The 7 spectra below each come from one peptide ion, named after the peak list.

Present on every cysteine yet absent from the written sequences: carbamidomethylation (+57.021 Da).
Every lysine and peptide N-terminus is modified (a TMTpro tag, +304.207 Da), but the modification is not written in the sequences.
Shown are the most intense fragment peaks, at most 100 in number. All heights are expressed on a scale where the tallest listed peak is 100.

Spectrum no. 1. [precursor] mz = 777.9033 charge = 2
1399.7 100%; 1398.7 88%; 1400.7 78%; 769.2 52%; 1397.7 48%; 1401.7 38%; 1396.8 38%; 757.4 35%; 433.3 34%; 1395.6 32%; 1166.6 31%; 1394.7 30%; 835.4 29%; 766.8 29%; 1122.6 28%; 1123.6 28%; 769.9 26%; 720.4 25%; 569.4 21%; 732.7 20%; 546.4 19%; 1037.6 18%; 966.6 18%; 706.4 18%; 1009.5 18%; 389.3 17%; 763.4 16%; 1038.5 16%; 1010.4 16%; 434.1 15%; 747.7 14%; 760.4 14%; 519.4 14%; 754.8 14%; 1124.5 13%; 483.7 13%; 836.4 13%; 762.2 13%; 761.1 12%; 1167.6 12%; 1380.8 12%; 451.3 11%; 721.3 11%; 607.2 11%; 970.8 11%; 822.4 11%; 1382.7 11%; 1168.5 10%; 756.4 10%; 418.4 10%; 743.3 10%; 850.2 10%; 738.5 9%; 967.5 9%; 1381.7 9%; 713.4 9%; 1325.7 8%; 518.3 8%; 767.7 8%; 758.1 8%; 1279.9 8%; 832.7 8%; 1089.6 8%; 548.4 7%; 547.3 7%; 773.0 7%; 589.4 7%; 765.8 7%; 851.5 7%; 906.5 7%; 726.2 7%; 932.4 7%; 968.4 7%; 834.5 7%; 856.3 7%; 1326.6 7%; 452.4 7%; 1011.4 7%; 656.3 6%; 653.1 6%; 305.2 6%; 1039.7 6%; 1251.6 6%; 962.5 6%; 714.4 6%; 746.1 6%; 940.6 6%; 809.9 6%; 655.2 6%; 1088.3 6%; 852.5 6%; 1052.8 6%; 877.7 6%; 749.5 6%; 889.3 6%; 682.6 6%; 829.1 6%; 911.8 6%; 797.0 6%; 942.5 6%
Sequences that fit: {"QICEMAELTR": "firm"}
Elemental formula: C58[13C]7H112N16[15N]2O21S2
Share of listed intensity explained: 25%
Backbone bonds with an ion: 8 of 9
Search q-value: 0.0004
Species: Homo sapiens
Order taken from the database: L8-T9
Matched peaks:
y3: 389.3
b1: 433.3
y4: 518.3
b2: 546.4
b2 isotope: 547.3
y5: 589.4
b3: 706.4
y6: 720.4
y6 isotope: 721.3
prec-H2O++: 769.2
b4: 835.4
b4 isotope: 836.4
b5: 966.6
b5 isotope: 967.5
y8: 1009.5
b6: 1037.6
y9: 1122.6
b7: 1166.6
b7 isotope: 1167.6
b9: 1380.8
b9 isotope: 1381.7

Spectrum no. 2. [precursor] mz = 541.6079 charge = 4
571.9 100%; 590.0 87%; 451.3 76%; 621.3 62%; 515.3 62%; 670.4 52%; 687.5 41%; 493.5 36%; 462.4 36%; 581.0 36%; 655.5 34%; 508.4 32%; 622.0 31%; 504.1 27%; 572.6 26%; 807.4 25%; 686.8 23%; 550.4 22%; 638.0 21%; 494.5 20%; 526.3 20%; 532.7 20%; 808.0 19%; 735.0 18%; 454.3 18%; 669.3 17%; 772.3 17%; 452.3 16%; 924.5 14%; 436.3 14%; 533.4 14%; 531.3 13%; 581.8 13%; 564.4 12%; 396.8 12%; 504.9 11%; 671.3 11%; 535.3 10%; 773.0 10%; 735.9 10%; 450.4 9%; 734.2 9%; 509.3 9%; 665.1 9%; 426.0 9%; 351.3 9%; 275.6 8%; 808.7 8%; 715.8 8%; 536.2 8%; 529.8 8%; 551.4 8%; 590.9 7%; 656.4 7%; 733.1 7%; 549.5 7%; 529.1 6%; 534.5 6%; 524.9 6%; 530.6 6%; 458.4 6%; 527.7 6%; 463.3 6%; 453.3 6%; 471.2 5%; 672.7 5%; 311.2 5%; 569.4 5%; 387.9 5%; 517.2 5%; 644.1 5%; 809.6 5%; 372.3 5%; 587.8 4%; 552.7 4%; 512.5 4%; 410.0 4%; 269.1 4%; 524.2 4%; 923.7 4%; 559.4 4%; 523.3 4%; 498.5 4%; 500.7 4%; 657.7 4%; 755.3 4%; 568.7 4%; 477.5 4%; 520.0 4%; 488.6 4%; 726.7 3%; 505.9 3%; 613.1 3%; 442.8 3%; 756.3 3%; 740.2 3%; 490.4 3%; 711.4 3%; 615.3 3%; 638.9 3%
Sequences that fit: {"LKQSLPPGLAVK": "firm"}
Elemental formula: C82[13C]21H178N18[15N]6O24
Share of listed intensity explained: 27%
Backbone bonds with an ion: 6 of 11
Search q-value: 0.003
Species: Homo sapiens
Order taken from the database: L1-K2, Q3-L5, G8-L9
Matched peaks:
b2++: 426.0
y1: 451.3
y1 isotope: 452.3
y7++: 493.5
b4++ or y2-NH3: 533.4
y2: 550.4
y2 isotope: 551.4
b5++: 590.0
y3: 621.3
b7++: 686.8
b9++: 772.3
b10++: 807.4

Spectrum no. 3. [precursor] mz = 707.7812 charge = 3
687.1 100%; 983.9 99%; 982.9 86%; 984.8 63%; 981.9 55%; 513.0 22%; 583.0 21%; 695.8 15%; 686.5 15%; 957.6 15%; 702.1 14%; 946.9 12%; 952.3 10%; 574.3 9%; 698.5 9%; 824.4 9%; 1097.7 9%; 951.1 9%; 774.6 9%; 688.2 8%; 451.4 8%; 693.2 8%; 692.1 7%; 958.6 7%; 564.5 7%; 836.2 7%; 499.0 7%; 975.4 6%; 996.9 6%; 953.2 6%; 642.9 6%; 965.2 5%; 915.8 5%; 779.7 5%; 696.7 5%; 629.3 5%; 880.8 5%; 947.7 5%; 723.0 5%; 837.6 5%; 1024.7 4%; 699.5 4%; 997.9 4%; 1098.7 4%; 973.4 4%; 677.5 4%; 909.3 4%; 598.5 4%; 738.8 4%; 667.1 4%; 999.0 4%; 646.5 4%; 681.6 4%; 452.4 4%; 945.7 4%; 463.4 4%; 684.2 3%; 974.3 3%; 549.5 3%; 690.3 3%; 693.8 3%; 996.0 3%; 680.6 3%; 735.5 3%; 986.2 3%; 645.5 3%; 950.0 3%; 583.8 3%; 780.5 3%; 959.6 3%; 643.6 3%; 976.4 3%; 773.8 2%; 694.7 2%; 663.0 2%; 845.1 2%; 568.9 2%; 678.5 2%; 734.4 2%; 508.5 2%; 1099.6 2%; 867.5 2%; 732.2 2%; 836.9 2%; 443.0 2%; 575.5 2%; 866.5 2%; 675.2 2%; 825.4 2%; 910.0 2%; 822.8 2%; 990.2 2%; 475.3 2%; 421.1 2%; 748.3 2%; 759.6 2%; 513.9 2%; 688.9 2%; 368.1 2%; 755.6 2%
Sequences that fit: {"GLVASKPTLATLSVR": "firm"}
Elemental formula: C83[13C]14H171N21[15N]4O26
Share of listed intensity explained: 14%
Backbone bonds with an ion: 7 of 14
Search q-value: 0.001
Species: Homo sapiens
Order taken from the database: G1-L2, P7-T8, A10-R15
Matched peaks:
b2: 475.3
b3: 574.3
b6++: 583.0
b4: 645.5
y6: 646.5
y10-H2O++: 686.5
y10++: 695.8
prec-H2O+++: 702.1
y7: 759.6
y12++: 774.6
y13++ or b11++: 824.4
y9: 957.6
y9 isotope: 958.6

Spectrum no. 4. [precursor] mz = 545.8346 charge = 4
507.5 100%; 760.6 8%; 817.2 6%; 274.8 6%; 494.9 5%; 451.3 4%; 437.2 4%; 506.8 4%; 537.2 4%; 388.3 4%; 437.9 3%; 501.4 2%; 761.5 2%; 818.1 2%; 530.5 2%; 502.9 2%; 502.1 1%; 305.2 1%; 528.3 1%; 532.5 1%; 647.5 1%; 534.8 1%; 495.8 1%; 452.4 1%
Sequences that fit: {"GEGPEVDVKLPK": "good"}
Elemental formula: C80[13C]21H169N17[15N]6O28
Share of listed intensity explained: 14%
Backbone bonds with an ion: 4 of 11
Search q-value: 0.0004
Species: Homo sapiens
Order taken from the database: G1-V6, V8-K9, L10-P11
Matched peaks:
b6++: 437.2
y1: 451.3
y1 isotope: 452.4
b7++: 494.9
b9++: 760.6

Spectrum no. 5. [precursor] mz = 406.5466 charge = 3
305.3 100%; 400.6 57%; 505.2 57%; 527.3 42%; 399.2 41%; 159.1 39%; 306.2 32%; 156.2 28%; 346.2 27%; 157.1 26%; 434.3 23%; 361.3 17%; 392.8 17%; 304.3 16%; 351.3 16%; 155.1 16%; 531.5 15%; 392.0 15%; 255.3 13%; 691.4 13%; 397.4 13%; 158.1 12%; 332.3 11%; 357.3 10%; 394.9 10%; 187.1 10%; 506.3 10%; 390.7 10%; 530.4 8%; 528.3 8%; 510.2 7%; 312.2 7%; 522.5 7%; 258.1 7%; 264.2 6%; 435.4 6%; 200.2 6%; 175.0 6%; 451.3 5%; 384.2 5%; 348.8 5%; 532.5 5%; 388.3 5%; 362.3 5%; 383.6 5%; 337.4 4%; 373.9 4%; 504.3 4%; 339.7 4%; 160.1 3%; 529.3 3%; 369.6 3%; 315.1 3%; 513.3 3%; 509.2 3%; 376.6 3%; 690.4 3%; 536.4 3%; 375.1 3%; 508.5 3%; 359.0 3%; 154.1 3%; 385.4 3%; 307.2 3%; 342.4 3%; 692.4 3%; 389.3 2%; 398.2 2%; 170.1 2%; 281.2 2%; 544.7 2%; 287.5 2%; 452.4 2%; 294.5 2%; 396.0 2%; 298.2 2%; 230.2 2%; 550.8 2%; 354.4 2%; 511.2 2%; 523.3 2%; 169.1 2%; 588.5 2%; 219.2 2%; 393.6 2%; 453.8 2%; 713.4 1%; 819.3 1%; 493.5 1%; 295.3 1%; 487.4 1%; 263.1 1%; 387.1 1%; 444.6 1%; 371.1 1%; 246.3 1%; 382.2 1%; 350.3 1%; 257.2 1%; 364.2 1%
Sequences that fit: {"EAWQSHR": "firm"}
Elemental formula: C47[13C]7H81N15[15N]2O15
Share of listed intensity explained: 41%
Backbone bonds with an ion: 5 of 6
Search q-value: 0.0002
Species: Homo sapiens
Order taken from the database: H6-R7
Matched peaks:
W immonium: 159.1
y4-H2O++: 255.3
y4++: 264.2
y2: 312.2
b3++: 346.2
y5++: 357.3
y6++: 392.8
y3: 399.2
prec-H2O+++: 400.6
b1: 434.3
b1 isotope: 435.4
b2: 505.2
b2 isotope: 506.3
y4: 527.3
y4 isotope: 528.3
b3: 691.4
b3 isotope: 692.4

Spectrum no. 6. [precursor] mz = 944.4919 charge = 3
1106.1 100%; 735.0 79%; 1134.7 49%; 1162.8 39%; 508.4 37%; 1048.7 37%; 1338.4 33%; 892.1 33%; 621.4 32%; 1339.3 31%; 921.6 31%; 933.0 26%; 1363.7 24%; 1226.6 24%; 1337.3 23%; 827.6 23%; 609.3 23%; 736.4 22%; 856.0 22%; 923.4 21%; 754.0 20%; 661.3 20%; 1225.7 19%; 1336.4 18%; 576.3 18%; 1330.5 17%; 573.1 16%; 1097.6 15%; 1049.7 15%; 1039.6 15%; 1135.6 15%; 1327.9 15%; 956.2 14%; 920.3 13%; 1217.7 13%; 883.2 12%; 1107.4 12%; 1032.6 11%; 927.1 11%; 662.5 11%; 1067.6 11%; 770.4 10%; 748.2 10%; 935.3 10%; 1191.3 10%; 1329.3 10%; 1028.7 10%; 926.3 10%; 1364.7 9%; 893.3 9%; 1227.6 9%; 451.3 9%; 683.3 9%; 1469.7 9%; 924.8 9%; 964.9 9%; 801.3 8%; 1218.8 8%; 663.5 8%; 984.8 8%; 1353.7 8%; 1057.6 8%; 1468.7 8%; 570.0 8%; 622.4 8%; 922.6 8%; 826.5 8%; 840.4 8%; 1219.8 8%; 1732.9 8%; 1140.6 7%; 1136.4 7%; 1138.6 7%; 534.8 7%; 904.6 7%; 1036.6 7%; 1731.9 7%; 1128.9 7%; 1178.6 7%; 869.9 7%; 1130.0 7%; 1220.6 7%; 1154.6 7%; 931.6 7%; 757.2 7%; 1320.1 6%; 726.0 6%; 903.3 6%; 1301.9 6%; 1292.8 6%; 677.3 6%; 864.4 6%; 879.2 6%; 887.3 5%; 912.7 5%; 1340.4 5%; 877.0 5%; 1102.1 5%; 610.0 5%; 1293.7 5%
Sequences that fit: {"RDSLGAYASQDANEQGQDLGK": "firm"}
Elemental formula: C106[13C]14H193N31[15N]4O43
Share of listed intensity explained: 48%
Backbone bonds with an ion: 17 of 20
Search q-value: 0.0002
Species: Homo sapiens
Order taken from the database: R1-D2, S3-L4, G5-A6
Matched peaks:
y1: 451.3
y2: 508.4
b8++: 570.0
b2: 576.3
y3: 621.4
y3 isotope: 622.4
b10++: 677.3
b11-H2O++: 726.0
b11++: 735.0
y4: 736.4
b12++: 770.4
b13++: 827.6
y14++ or b14-H2O++: 883.2
b14++: 892.1
y6: 921.6
y6 isotope: 922.6
b15++: 956.2
y15++: 964.9
b16++: 984.8
y17++: 1028.7
y7-NH3: 1032.6
a7 or b17-H2O++: 1039.6
b17++: 1048.7
b7: 1067.6
b18++: 1106.1
b8: 1138.6
b19++: 1162.8
y8: 1178.6
b20++: 1191.3
b9: 1225.7
y9: 1292.8
y9 isotope: 1293.7
b10: 1353.7
y10: 1363.7
y10 isotope: 1364.7
b11: 1468.7
b11 isotope: 1469.7

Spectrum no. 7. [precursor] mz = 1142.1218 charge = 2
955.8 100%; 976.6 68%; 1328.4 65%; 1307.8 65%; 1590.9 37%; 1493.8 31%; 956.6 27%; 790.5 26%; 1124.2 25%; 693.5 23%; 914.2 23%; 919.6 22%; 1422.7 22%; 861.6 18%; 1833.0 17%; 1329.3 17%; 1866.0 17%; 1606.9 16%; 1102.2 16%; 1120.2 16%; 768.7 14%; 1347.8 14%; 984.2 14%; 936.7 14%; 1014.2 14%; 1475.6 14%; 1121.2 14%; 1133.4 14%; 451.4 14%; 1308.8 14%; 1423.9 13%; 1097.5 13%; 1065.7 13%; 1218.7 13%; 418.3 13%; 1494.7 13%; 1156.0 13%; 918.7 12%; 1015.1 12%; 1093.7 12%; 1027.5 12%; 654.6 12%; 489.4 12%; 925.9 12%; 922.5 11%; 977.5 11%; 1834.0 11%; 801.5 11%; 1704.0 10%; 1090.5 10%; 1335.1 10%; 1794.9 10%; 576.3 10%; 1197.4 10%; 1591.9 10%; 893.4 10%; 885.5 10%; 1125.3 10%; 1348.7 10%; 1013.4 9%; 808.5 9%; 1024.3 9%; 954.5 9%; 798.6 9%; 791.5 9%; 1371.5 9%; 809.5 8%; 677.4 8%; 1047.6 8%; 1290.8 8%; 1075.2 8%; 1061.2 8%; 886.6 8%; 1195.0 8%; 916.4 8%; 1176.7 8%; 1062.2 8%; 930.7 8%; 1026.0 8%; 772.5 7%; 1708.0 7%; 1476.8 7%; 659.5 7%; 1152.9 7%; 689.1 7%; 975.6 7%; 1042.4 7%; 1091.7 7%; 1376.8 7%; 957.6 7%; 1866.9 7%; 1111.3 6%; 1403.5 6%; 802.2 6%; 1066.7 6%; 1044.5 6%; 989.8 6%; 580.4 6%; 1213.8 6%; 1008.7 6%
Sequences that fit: {"LASTIADNQEQDLEK": "firm"}
Elemental formula: C85[13C]14H165N21[15N]4O35
Share of listed intensity explained: 47%
Backbone bonds with an ion: 13 of 14
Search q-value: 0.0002
Species: Homo sapiens
Order taken from the database: N8-Q9
Matched peaks:
b1: 418.3
y1: 451.4
b2: 489.4
b3: 576.3
y2: 580.4
y8++: 654.6
b4-H2O: 659.5
b4: 677.4
y3: 693.5
b5-H2O: 772.5
b5: 790.5
y4: 808.5
b6: 861.6
y5-NH3: 919.6
y5: 936.7
b7: 976.6
b7 isotope: 977.5
y6-H2O: 1047.6
y6: 1065.7
y6 isotope: 1066.7
prec-H2O++: 1133.4
y7-NH3: 1176.7
b9: 1218.7
y8: 1307.8
y8 isotope: 1308.8
b10: 1347.8
b10 isotope: 1348.7
y9: 1422.7
y9 isotope: 1423.9
y10: 1493.8
y10 isotope: 1494.7
b12: 1590.9
b12 isotope: 1591.9
y11: 1606.9
b13: 1704.0
y12: 1708.0
y13: 1794.9
b14: 1833.0
b14 isotope: 1834.0
y14: 1866.0
y14 isotope: 1866.9

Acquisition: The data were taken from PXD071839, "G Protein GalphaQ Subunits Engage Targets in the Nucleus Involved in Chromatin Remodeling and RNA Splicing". Sample origin: Homo sapiens. The sample: strain: HEK293A; material: cells; extract: streptavidin pulldown of biotinylated proteins; multiplexed conditions: Galphaq(Q209L)-TurboID, Galphaq(wild type)-TurboID, TurboID-CaaX control. Proteins were subjected to digestion with trypsin. The peptide ions were fragmented by CID; the mass spectrometer was Orbitrap Fusion. Fragment masses are of low resolution, good to about 0.5 m/z.